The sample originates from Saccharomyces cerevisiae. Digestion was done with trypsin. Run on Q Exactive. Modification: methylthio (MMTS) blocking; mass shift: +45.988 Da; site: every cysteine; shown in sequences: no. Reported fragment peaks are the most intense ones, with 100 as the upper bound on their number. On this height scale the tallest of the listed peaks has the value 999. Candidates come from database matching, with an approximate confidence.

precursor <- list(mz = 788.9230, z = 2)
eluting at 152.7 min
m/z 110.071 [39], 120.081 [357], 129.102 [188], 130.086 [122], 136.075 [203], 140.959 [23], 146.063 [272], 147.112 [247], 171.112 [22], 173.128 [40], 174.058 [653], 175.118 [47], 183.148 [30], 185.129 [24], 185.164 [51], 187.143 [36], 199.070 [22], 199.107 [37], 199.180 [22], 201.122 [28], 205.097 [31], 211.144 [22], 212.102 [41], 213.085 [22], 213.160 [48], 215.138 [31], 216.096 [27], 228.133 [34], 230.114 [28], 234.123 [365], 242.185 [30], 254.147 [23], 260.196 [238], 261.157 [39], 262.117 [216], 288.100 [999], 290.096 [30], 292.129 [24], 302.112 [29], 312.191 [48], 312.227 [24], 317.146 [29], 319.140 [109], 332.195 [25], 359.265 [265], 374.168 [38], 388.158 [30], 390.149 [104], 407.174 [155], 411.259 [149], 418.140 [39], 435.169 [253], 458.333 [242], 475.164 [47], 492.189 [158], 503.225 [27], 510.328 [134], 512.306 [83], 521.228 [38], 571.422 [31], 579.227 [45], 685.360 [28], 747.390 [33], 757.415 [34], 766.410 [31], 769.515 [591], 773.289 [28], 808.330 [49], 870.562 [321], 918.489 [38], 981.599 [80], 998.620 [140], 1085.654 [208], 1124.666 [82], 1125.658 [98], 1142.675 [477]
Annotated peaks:
* 120.081 = imm(F)
* 129.102 = y1-H2O
* 130.086 = y1-NH3
* 146.063 = a1
* 147.112 = y1
* 171.112 = internal TP-CO
* 174.058 = b1
* 185.164 = internal IV-CO
* 187.143 = internal TI-CO
* 199.107 = internal TP
* 205.097 = internal FG
* 212.102 = internal QT-H2O
* 213.160 = internal IV
* 215.138 = internal TI
* 216.096 = internal SQ
* 230.114 = internal QT
* 234.123 = internal NF-CO
* 242.185 = y2-H2O
* 260.196 = y2
* 262.117 = internal NF
* 288.100 = b2
* 292.129 = internal FGS
* 312.191 = internal PTI
* 312.227 = internal IVV
* 317.146 = internal SQT
* 319.140 = internal NFG
* 359.265 = y3
* 374.168 = internal GSQT
* 407.174 = a3
* 411.259 = internal PTIV
* 418.140 = b3-NH3
* 435.169 = b3
* 458.333 = y4
* 475.164 = b4-NH3
* 492.189 = b4
* 510.328 = internal PTIVV
* 571.422 = y5
* 579.227 = b5
* 769.515 = y7
* 808.330 = b7
* 870.562 = y8
* 981.599 = y9-NH3
* 998.620 = y9
* 1085.654 = y10
* 1124.666 = y11-H2O
* 1125.658 = y11-NH3
* 1142.675 = y11
Leading candidate: [Acetyl]-MNFGSQTPTIVVLK
Probability: 99%
Other candidates: none found
Mods: acetylation on the N-terminus
Precursor error: -1.0 ppm
Intensity explained: 87%
Backbone bonds with an ion: 12 of 13
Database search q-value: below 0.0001
Protein match: T-complex protein 1 subunit eta (CCT7, P42943)
Protein positions: 1-14
Precursor neutral mass: 1575.831 Da
Residues the ladder does not order: P8-T9